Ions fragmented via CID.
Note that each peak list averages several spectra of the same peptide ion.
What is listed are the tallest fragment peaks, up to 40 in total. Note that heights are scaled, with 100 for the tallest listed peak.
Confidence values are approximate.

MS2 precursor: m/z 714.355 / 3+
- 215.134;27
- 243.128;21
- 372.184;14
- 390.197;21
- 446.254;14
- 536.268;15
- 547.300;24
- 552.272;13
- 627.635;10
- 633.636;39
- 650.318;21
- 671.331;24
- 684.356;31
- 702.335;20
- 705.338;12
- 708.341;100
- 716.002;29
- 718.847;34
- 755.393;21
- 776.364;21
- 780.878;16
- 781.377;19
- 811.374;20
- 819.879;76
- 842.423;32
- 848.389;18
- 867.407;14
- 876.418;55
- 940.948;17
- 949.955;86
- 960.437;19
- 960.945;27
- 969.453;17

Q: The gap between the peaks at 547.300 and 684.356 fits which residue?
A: Peak-to-peak difference 137.056; matches histidine (H), residue mass 137.059.

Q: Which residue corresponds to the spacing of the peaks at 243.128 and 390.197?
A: Observed 147.069, residue mass 147.068, matched to phenylalanine (F).

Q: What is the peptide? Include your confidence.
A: ELFLSDHLDTQSAHTIEGK
How sure: firm

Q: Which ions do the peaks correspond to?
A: 215.134 is a2; 243.128 is b2; 372.184 is b3-H2O; 390.197 is b3; 446.254 is y4; 536.268 is y10²⁺; 547.300 is y5; 633.636 is y17³⁺; 671.331 is y18³⁺; 684.356 is y6; 705.338 is b6; 708.341 is parent-H2O³⁺; 718.847 is y13²⁺; 755.393 is y7; 776.364 is y14²⁺; 819.879 is y15²⁺; 848.389 is b15²⁺; 867.407 is y16-H2O²⁺; 876.418 is y16²⁺; 940.948 is y17-H2O²⁺; 949.955 is y17²⁺; 960.437 is b17-H2O²⁺; 960.945 is b17-NH3²⁺; 969.453 is b17²⁺